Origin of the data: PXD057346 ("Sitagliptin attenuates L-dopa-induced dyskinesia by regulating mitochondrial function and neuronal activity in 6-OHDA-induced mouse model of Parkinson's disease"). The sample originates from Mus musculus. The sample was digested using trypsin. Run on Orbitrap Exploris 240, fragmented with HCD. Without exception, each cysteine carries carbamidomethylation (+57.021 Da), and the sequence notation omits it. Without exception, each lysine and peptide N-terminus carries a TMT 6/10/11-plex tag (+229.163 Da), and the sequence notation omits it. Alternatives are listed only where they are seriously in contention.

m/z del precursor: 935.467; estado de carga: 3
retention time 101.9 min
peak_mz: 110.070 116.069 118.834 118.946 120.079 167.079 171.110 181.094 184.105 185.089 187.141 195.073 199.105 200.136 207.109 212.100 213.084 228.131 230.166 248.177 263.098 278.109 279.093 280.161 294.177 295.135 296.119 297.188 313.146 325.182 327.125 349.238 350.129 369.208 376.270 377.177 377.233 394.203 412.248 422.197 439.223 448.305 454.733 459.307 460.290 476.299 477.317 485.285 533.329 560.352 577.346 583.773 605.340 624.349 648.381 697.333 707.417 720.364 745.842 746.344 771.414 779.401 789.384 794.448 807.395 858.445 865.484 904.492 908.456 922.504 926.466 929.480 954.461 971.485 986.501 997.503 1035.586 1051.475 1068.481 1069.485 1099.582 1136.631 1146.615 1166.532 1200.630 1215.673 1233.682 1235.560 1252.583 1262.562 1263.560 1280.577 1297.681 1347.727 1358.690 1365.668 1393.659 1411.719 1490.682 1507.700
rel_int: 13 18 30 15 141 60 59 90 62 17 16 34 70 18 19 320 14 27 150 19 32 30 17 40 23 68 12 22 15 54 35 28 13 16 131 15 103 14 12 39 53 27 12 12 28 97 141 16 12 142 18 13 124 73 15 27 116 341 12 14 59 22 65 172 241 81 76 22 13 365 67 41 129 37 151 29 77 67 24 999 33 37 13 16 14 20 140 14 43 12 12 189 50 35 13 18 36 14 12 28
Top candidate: FVEDSFDPNINPTIGASFM[+15.9949]TK
Certainty: near certain
Molecular formula: C121[13C]8H196N26[15N]2O39S
Monoisotopic mass: 2803.4144 Da
Share of listed intensity explained: 89%
Bond coverage: 20 of 20
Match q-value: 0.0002
Protein: Ras-related protein Rab-22A (Rab22a, P35285)
Position in protein: 25-45
Residues the ladder does not order: none
Matched peaks: 120.079: immonium F | 171.110: IG internal | 181.094: PT-H2O internal | 184.105: PN-CO internal | 185.089: DP-CO internal | 199.105: PT internal | 200.136: NI-CO internal | 212.100: PN internal | 213.084: DP internal | 228.131: NI internal | 230.166: cleaved tag | 263.098: FD internal | 295.135: NPT-H2O internal | 313.146: NPT internal | 325.182: PNI internal | 327.125: DPN internal | 349.238: a1 | 350.129: DSF internal | 369.208: PTIG internal | 376.270: y1 | 377.233: b1 | 439.223: PNIN internal | 448.305: a2 | 459.307: y2-H2O | 460.290: y2-NH3 | 476.299: b2 | 477.317: y2 | 560.352: y3-CH4SO | 577.346: a3 | 605.340: b3 | 624.349: y3 | 707.417: y4-CH4SO | 720.364: b4 | 771.414: y4 | 779.401: a5 | 789.384: b5-H2O | 794.448: y5-CH4SO | 807.395: b5 | 858.445: y5 | 865.484: y6-CH4SO | 922.504: y7-CH4SO | 926.466: a6 | 929.480: y6 | 954.461: b6 | 986.501: y7 | 1035.586: y8-CH4SO | 1051.475: b7-H2O | 1069.485: b7 | 1099.582: y8 | 1136.631: y9-CH4SO | 1166.532: b8 | 1200.630: y9 | 1233.682: y10-CH4SO | 1252.583: a9 | 1262.562: b9-H2O | 1263.560: b9-NH3 | 1280.577: b9 | 1297.681: y10 | 1347.727: y11-CH4SO | 1365.668: a10 | 1393.659: b10 | 1411.719: y11 | 1490.682: b11-NH3 | 1507.700: b11